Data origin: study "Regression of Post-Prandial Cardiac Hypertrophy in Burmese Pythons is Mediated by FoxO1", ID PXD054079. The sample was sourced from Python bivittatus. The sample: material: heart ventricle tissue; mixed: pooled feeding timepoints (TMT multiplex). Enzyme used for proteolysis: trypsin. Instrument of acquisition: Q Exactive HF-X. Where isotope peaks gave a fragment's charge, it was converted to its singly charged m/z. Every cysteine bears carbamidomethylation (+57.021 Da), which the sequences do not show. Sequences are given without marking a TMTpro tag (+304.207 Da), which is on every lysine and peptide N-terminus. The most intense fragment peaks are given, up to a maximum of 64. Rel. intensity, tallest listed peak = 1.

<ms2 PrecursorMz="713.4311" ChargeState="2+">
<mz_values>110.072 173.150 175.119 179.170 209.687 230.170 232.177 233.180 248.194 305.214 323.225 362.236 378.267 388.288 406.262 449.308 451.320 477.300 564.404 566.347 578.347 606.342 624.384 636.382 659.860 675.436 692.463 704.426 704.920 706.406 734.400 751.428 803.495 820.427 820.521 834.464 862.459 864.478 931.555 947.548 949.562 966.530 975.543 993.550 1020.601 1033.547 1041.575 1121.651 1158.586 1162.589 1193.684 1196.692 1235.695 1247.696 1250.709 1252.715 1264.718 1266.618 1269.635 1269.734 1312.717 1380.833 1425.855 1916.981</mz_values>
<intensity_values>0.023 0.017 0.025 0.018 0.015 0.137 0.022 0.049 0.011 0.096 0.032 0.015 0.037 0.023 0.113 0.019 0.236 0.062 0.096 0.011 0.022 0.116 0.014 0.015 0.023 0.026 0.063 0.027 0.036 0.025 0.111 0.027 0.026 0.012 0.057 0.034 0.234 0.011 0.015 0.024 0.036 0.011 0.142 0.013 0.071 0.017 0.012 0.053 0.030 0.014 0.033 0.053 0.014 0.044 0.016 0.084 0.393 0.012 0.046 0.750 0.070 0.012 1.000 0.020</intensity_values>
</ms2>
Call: TAEQQIK
Probability correct: 0.99
Elemental formula: C50[13C]14H110N12[15N]4O19
Calculated mass: 1424.8484 Da
Backbone bonds with an ion: 6 of 6
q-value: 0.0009
From protein: Nuclear pore complex protein Nup153 (NUP153, A0A9F5N4T6)
Residues: 1146-1152
Species: Python bivittatus
Observed mass: 1424.848 Da
Peak annotations: parent at 1425.855, y1 at 451.320, b5 at 862.459, b6 at 975.543, b3 at 606.342, b1 at 406.262, b4 at 734.400, tag ion at 305.214, y2 at 564.404, y6 at 1020.601, y3 at 692.463, b2 at 477.300, y4 at 820.521, a1 at 378.267, y5 at 949.562, parent-NH3++ at 704.920, a5 at 834.464, parent-H2O++ at 704.426, y3-NH3 at 675.436, y4-NH3 at 803.495, a4 at 706.406, a6 at 947.548, a3 at 578.347, a2 at 449.308, y5-H2O at 931.555